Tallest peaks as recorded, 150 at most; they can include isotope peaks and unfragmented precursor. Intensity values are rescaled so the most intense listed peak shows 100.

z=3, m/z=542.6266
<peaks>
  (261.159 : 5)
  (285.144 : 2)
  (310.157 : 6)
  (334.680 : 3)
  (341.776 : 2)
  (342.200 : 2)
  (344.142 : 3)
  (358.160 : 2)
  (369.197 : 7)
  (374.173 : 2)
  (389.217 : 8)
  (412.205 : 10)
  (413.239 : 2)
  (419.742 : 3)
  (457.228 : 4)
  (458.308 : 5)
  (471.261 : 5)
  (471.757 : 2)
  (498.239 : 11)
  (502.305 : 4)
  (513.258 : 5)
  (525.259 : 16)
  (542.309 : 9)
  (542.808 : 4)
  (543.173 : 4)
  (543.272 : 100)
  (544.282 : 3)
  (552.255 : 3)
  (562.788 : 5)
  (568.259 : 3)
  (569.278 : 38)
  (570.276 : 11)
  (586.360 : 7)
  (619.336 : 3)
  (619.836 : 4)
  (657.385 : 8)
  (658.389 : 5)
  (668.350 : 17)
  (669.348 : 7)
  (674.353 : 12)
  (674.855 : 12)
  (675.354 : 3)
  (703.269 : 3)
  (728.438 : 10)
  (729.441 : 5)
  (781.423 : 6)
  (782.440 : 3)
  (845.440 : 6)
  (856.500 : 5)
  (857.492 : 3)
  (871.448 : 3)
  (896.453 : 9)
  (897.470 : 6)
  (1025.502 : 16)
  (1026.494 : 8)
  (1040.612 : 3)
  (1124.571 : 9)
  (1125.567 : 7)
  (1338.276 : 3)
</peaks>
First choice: FLQLVEDLVAEGHR
Probability correct: 99%
Alternatives: nothing close
Mods: none
Elemental formula: C73H116N20O22
Calculated mass: 1624.8573 Da
Explained intensity: 48%
Backbone bonds with an ion: 10 of 13
Observed mass: 1624.858 Da
Identified fragments: 261.159 b2, 285.144 y5++, 334.680 y6++, 342.200 internal LVE, 344.142 internal VED, 358.160 internal EDL, 369.197 y3, 389.217 b3, 413.239 internal LVAE, 457.228 internal LVED, 498.239 y4, 502.305 b4, 513.258 y9++, 552.255 y5-NH3, 562.788 y10++, 569.278 y5, 570.276 y5 isotope, 619.336 y11++, 619.836 y11++ isotope, 668.350 y6, 669.348 y6 isotope, 674.353 y12-H2O++, 674.855 y12-H2O++ isotope, 675.354 y12-H2O++ 2nd isotope, 781.423 y7, 845.440 b7, 896.453 y8, 1025.502 y9, 1124.571 y10, 1125.567 y10 isotope

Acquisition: Organism(s): Myxococcus xanthus. Sample details: material: cells; treatment: biotin 100 µM and cephalexin 35 µg/ml; time: 4 h; medium: 1% CTT liquid medium; extract: streptavidin enrichment of biotinylated proteins, on-bead tryptic digest. Digested with trypsin. Mass spectrometer Orbitrap Exploris 480, fragmentation HCD.